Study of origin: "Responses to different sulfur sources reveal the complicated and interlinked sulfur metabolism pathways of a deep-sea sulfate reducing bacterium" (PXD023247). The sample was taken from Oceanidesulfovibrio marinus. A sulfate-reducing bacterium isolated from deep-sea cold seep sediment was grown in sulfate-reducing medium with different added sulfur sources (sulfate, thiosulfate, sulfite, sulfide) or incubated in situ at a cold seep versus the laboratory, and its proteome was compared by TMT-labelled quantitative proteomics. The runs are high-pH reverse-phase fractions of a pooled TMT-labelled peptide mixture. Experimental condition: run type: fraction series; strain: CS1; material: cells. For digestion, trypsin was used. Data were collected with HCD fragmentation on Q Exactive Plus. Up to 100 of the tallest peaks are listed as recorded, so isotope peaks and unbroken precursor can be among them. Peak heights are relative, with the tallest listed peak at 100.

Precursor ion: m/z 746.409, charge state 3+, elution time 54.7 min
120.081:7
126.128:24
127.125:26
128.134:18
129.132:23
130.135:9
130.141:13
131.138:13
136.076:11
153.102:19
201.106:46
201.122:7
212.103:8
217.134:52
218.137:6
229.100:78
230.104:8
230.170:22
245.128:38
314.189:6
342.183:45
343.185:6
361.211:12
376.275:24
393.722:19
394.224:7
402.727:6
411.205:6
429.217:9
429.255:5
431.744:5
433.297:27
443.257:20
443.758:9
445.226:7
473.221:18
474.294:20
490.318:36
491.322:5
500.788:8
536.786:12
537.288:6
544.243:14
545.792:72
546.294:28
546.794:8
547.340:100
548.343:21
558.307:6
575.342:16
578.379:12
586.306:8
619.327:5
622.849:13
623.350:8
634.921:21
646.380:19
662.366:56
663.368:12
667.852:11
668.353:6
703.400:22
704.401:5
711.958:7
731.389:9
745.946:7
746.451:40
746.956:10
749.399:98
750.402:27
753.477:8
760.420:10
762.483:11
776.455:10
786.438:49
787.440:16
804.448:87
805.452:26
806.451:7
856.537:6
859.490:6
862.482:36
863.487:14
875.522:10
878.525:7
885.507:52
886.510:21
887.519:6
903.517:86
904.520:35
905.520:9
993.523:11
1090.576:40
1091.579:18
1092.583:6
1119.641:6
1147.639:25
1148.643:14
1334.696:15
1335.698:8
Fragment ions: 120.081 is Imm-F, 126.128 is reporter ion, 127.125 is reporter ion, 128.134 is reporter ion, 129.132 is reporter ion, 130.135 is reporter ion, 130.141 is reporter ion, 131.138 is reporter ion, 201.106 is int PM-CO, 201.122 is int TV, 217.134 is int PF-CO, 218.137 is int PF-CO 13C, 229.100 is int PM, 230.104 is int PM 13C, 230.170 is cleaved tag, 245.128 is int PF, 342.183 is int PFP, 343.185 is int PFP 13C, 361.211 is b1+, 376.275 is y1+, 429.217 is int PMLS, 431.744 is y7++, 433.297 is y2+, 473.221 is int PFPM, 474.294 is b2+, 490.318 is y3+, 491.322 is y3+ 13C, 536.786 is y9-H2O++, 537.288 is y9-H2O++ 13C, 544.243 is int PMLSD, 545.792 is y9++, 546.294 is y9++ 13C, 546.794 is y9++ 13C2, 547.340 is y4+, 548.343 is y4+ 13C, 575.342 is b3+, 586.306 is int PFPML, 619.327 is y10++, 646.380 is b4+, 662.366 is y5+, 663.368 is y5+ 13C, 667.852 is y11++, 668.353 is y11++ 13C, 703.400 is b5+, 704.401 is b5+ 13C, 731.389 is y6-H2O+, 749.399 is y6+, 750.402 is y6+ 13C, 776.455 is a6+, 786.438 is b6-H2O+, 787.440 is b6-H2O+ 13C, 804.448 is b6+, 805.452 is b6+ 13C, 806.451 is b6+ 13C2, 862.482 is y7+, 863.487 is y7+ 13C, 875.522 is a7+, 885.507 is b7-H2O+, 886.510 is b7-H2O+ 13C, 887.519 is b7-H2O+ 13C2, 903.517 is b7+, 904.520 is b7+ 13C, 905.520 is b7+ 13C2, 993.523 is y8+, 1090.576 is y9+, 1091.579 is y9+ 13C, 1092.583 is y9+ 13C2, 1119.641 is a9+, 1147.639 is b9+, 1148.643 is b9+ 13C, 1334.696 is y11+, 1335.698 is y11+ 13C
Possible sequences:
1. (+229.16)-MITAGTVPFPMLSDGGGK(+229.16) (99%)
Calculated monoisotopic mass: 2236.2001 Da; Share of listed intensity explained: 85%; Bond coverage: 17 of 17; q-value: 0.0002; Protein's organism: Oceanidesulfovibrio marinus; Neutral mass: 2236.205 Da; Order taken from the database: none